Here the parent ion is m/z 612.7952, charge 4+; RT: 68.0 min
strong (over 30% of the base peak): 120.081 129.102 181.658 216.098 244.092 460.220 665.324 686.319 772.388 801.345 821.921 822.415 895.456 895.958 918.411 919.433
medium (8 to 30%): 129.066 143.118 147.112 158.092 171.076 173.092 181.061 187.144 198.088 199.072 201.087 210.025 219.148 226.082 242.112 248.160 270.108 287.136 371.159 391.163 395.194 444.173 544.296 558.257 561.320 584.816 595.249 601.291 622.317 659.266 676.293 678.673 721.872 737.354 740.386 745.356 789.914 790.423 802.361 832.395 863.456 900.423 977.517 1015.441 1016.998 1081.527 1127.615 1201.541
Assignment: TNAENEFVTIKK(cm)DVDGAYM(ox)TK (confidence 0.70)
Fragment assignments:
imm F 120.081
internal GA 129.066
y1-H2O 129.102
y1 147.112
internal AE-CO 173.092
b2-H2O 198.088
b2-NH3 199.072
internal AE 201.087
b2 216.098
internal EN-H2O 226.082
internal EN 244.092
y2 248.160
b3-NH3 270.108
b3 287.136
internal NEF 391.163
y3 395.194
internal AENE 444.173
y4 558.257
y6-CH4SO 622.317
b6 659.266
y11²⁺ 665.324
y6 686.319
y12²⁺ 721.872
y13-CH4SO²⁺ 740.386
y13²⁺ 772.388
y7 801.345
y14²⁺ 821.921
y15-CH4SO²⁺ 863.456
y15²⁺ 895.456
y15²⁺ M+1 895.958
y8 900.423
y9 1015.441
y17²⁺ 1016.998
y18²⁺ 1081.527
y10 1201.541

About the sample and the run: Derived from Mus musculus. Sample details: material: keratinocytes; genotype: Cre-inducible TurboID-MAP3K1 transgenic. The digestion used trypsin. Data were collected with HCD fragmentation on Orbitrap Eclipse.